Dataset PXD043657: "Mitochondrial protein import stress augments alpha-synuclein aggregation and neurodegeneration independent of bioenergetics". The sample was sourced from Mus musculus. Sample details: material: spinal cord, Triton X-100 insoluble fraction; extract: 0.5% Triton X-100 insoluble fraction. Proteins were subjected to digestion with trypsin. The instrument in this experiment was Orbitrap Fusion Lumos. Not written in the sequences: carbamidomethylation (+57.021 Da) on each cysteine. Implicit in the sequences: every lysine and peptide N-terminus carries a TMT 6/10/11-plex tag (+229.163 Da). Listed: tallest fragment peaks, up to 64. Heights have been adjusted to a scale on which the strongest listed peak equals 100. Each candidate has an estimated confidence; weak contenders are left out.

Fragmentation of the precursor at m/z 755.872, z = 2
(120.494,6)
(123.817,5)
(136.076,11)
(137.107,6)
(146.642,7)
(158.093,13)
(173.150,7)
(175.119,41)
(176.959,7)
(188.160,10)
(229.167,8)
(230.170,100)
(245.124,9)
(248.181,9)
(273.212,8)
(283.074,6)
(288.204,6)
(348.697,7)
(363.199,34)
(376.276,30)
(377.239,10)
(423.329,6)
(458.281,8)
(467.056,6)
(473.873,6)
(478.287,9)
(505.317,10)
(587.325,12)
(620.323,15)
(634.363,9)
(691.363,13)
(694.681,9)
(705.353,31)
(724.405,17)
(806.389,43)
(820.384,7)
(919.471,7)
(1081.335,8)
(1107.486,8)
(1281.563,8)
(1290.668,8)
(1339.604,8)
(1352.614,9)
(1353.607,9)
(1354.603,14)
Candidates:
* FENADLNDTSR (0.99)
Modified residues: only the fixed ones
Formula: C60[13C]4H100N17[15N]O24
Bonds covered: 7 of 10
From protein: BCAS3 microtubule associated cell migration factor (Bcas3, Q8CCN5)
Precursor neutral mass: 1509.729 Da
Stretches of unproven order: E2-N3, N7-D8, T9-S10
Fragment ions:
- 175.119: y1
- 363.199: y3
- 705.353: y6
- 820.384: y7
- 377.239: b1
- 620.323: b3
- 691.363: b4
- 806.389: b5
- 919.471: b6
- 158.093: y1-NH3
- 245.124: y2-NH3
- 478.287: a2
- 230.170: intact tag